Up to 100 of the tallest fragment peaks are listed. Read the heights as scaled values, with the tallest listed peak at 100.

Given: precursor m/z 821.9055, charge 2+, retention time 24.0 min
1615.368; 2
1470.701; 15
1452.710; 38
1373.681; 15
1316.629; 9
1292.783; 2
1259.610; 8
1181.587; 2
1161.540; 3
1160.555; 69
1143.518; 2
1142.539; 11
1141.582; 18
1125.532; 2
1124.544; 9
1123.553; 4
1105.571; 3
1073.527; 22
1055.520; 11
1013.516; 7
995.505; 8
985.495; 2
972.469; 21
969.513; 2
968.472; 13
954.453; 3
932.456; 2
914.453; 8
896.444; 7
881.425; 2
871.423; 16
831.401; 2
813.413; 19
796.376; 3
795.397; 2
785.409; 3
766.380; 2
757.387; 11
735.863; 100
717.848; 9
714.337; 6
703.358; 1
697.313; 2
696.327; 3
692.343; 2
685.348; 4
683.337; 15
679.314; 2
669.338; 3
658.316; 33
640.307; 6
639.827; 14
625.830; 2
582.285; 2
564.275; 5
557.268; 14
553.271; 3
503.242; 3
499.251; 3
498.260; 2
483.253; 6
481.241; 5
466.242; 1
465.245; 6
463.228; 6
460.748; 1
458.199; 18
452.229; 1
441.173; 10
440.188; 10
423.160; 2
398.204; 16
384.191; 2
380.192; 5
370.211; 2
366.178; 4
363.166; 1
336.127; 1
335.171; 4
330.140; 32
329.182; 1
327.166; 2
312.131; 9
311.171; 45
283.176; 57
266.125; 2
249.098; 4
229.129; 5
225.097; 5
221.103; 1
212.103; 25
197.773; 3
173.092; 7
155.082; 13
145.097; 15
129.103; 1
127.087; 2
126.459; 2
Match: TAPGGVSTTNVTVQHSS (secure)
Molecular formula: C67H111N21O27
Calculated mass: 1641.7958 Da
Precursor error: +0.4 ppm
Intensity explained: 69%
Protein match: Inorganic pyrophosphatase (SMACR_00229, A0A8S9A903)
Location: 326-342
Species: Sordaria macrospora
Order taken from the database: T1-A2, H15-S17
Peak identities: 145.097 a2; 155.082 b2-18; 173.092 b2; 212.103 internal PGG; 225.097 internal HS; 266.125 internal QH; 311.171 internal PGGV; 312.131 y3-18; 327.166 b4; 329.182 internal TVQ; 330.140 y3; 366.178 b5-18; 384.191 b5; 398.204 internal PGGVS; 440.188 y4-18; 441.173 y4-17; 452.229 internal VQHS; 458.199 y4; 465.245 b6-18; 466.242 internal TVQH; 483.253 b6; 499.251 internal PGGVST; 557.268 y5; 640.307 y6-18; 658.316 y6; 735.863 y15^2; 757.387 y7; 871.423 y8; 954.453 y9-18; 968.472 b11-17; 972.469 y9; 985.495 b11; 1055.520 y10-18; 1073.527 y10; 1142.539 y11-18; 1143.518 y11-17; 1160.555 y11; 1259.610 y12; 1316.629 y13; 1373.681 y14; 1452.710 y15-18; 1470.701 y15

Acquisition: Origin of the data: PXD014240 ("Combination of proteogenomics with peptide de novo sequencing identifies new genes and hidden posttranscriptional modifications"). Taxon: Sordaria macrospora. Experimental condition: strain: R19027 (wild type); genotype: wild type; genome: PRJNA391581; material: mycelium; time: 7 days; medium: BMM liquid medium; method: trypsin digestion, pH 8. Digested with trypsin.